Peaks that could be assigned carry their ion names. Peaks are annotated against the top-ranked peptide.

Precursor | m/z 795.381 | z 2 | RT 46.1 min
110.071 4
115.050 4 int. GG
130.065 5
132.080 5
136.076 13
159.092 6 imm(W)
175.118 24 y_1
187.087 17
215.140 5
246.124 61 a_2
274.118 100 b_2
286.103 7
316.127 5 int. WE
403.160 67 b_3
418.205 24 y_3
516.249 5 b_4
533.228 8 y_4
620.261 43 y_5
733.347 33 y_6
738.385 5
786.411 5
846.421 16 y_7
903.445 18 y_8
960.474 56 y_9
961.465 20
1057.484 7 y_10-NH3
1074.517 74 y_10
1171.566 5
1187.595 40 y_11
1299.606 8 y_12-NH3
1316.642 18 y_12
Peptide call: SWEINGGLLSDQDR (99%)
Theoretical neutral mass: 1588.7481 Da
Bonds covered: 11 of 13
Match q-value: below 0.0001

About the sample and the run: The biological material was derived from Amycolatopsis mediterranei S699. Sample details: material: cells. Peptides were generated by digestion with trypsin. Acquisition was done on Q Exactive.